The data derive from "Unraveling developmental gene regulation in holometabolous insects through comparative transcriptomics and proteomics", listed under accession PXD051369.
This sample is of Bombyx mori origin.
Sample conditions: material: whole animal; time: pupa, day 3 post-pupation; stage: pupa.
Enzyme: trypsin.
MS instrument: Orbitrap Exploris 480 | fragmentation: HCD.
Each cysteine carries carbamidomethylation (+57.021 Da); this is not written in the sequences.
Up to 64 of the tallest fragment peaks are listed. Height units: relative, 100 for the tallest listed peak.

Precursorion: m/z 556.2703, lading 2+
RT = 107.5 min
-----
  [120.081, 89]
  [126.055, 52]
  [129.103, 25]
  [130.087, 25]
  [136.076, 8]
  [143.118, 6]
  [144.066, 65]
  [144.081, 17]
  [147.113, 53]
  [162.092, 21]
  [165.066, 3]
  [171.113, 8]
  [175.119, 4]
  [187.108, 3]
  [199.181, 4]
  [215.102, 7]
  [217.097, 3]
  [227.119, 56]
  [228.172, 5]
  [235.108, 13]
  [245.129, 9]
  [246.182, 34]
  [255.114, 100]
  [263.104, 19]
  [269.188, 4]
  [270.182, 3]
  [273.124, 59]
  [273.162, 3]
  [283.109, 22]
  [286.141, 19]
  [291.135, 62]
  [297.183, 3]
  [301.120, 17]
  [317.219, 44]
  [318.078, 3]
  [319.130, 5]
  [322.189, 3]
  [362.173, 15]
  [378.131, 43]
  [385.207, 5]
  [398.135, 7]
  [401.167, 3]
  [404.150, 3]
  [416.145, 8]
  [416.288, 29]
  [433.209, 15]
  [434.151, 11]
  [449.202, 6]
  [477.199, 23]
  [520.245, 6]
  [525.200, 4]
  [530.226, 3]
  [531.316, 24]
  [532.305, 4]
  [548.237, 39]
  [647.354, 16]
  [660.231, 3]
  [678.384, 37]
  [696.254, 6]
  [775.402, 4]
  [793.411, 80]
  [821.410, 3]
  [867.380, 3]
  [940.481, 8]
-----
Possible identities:
* [+42.0106]-EFDFDVAVK - 80%
Observed mass: 1110.526 Da
Peak labels: {"y_1+": 147.11, "y_2+": 246.18, "y_3+": 317.22, "y_4+": 416.29, "y_5+": 531.32, "y_6+": 678.38, "y_7+": 793.41, "y_8+": 940.48, "b_2+": 319.13, "b_5+": 696.25, "y_1-H2O+": 129.10, "y_1-NH3+": 130.09, "y_2-H2O+": 228.17, "y_7-H2O+": 775.40, "b_2-H2O+": 301.12, "b_3-H2O+": 416.15, "a_1+": 144.07, "a_2+": 291.14, "int. VA-CO": 143.12, "int. VA": 171.11, "int. DV-CO": 187.11, "int. DV": 215.10, "int. FD-CO": 235.11, "int. FD": 263.10, "int. VAV": 270.18, "int. DVA": 286.14, "int. FDV": 362.17, "int. DFD": 378.13, "int. DVAV": 385.21, "int. FDVA": 433.21, "int. DFDV": 477.20, "int. FDFD": 525.20, "imm F": 120.08}